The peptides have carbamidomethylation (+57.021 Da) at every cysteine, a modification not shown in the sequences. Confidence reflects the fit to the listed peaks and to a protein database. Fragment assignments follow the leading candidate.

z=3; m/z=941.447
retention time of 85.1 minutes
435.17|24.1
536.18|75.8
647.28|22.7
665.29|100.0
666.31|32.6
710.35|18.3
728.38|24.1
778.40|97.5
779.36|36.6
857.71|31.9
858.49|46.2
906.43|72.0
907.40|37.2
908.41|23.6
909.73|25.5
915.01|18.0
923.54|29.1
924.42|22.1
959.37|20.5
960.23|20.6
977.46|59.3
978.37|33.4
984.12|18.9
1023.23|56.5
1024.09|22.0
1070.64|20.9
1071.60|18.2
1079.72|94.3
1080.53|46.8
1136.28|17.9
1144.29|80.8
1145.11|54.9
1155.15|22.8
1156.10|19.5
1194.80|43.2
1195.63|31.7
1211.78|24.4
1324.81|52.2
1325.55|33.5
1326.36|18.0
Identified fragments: 665.29 [y5]; 778.40 [y6]; 1079.72 [b19++]; 1144.29 [b20++]; 536.18 [y4]; 906.43 [y7]; 977.46 [y8]; 1023.23 [b18++]; 1324.81 [y22++]; 1194.80 [b21++]; 907.40 [y7 isotope]; 779.36 [y6 isotope]; 978.37 [y8 isotope]; 666.31 [y5 isotope]; 857.71 [b15++]; 923.54 [b16++]; 1211.78 [y20++]; 435.17 [y3]; 728.38 [b7]; 1155.15 [y19++]; 647.28 [y5-H2O]; 1070.64 [b19-H2O++]; 959.37 [b17++ or y8-H2O]; 984.12 [y16++]; 710.35 [b7-H2O]
Sequences that fit: {"SSILLDVKPWDDETDMAQLETCVR[Deamidated]": "85%"}
Explained intensity: 73% | Bond coverage: 12 of 23 | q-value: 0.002 | Residues the ladder does not order: D6-V7, P9-D15, C22-R24

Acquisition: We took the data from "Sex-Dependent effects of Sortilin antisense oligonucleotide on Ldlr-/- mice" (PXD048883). Species of origin: Mus musculus. Experimental condition: material: aortic arch; genotype: Ldlr knockout; medium: high-fat diet; time: 15 weeks of treatment; treatment: control antisense oligonucleotide (ASO-CT). The peptides result from digestion with trypsin. Acquisition details: instrument Orbitrap Fusion Lumos, fragmentation CID. Expect fragment mass errors of up to 0.5 m/z.